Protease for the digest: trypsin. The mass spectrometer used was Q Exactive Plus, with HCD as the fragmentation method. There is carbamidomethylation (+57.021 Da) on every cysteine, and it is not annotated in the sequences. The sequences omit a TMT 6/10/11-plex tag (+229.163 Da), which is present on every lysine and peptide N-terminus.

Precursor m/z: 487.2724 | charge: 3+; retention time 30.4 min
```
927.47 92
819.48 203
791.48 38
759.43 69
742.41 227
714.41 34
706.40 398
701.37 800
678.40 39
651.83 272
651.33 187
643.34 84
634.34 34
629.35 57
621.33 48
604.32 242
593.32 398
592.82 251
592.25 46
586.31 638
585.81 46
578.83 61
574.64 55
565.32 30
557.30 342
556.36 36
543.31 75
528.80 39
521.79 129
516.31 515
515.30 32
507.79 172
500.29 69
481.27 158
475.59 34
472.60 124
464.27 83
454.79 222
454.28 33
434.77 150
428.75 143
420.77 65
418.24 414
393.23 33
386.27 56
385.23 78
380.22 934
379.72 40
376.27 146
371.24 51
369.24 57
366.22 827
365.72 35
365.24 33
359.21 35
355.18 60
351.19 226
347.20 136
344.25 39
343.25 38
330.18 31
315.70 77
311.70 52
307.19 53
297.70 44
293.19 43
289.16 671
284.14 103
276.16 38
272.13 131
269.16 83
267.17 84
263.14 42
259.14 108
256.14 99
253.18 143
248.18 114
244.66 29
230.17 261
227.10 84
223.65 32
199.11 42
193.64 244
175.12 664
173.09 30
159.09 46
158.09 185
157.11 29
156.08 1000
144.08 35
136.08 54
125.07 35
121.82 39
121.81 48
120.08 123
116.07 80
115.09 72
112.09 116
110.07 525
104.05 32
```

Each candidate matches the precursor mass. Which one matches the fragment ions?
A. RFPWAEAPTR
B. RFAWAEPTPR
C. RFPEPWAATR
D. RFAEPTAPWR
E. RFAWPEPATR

Answer: C, RFPEPWAATR.

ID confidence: near certain, 99%
Peak identities:
112.09  imm R-NH3
120.08  imm F
157.11  y(1)-H2O
158.09  y(1)-NH3
159.09  imm W
173.09  int. AT
175.12  y(1)
193.64  b(1)^2
199.11  int. PE-CO
227.10  int. PE
230.17  whole tag
256.14  int. PW-CO
259.14  y(2)-NH3
267.17  b(2)^2
276.16  y(2)
284.14  int. PW
307.19  b(3)-NH3^2
315.70  b(3)^2
330.18  y(3)-NH3
347.20  y(3)
351.19  y(6)^2
355.18  int. PWA
380.22  b(4)^2
386.27  b(1)
418.24  y(4)
428.75  b(5)^2
481.27  parent-H2O^3
516.31  b(2)-NH3
521.79  b(6)^2
557.30  b(7)^2
586.31  y(5)-H2O
592.82  b(8)^2
604.32  y(5)
634.34  b(9)-H2O^2
643.34  b(9)^2
701.37  y(6)
742.41  b(4)-NH3
759.43  b(4)
927.47  y(8)